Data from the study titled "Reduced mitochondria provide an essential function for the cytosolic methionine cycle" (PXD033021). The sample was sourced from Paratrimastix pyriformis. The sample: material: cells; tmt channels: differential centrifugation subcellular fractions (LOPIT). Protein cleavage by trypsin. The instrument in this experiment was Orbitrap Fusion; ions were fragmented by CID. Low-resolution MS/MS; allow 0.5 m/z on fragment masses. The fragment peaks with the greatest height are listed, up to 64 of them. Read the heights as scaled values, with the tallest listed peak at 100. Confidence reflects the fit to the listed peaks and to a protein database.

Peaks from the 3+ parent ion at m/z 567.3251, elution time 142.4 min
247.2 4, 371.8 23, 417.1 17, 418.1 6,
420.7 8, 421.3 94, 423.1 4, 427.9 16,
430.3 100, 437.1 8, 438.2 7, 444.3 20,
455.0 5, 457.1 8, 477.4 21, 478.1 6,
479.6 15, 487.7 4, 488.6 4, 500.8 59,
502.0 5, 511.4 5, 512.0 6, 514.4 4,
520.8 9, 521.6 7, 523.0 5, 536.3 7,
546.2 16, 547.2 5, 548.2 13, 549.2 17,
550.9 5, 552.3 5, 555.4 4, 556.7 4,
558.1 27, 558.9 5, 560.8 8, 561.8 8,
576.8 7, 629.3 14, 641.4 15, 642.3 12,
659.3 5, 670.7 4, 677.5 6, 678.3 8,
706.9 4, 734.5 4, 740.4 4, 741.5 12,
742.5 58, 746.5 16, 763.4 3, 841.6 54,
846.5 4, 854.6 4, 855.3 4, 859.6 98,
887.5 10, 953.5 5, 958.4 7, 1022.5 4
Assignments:
y3 +ELR 417.1
y4 +M 548.2
y7 +PTI 859.6
y7^2+ 430.3
y8^2+ +V 479.6
y9^2+ +L 536.3
b5 629.3
b6 +L 742.5
b6^2+ 371.8
b7 +V 841.6
b7^2+ 421.3
b9^2+ +PT 520.8
b10^2+ +I 576.8
y3 isotope 418.1
Candidate sequences:
#1 [TMT6plex]-GGDGILVPTIMELR, probability 90%
Formula: C72[13C]4H131N18[15N]O22S | Mass error: -0.4 ppm | Bonds covered: 6 of 13 | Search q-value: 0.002 | Protein: Citrate lyase alpha chain (PAPYR_9652, A0ABQ8U7X2) | Protein's organism: Paratrimastix pyriformis | Observed mass: 1698.953 Da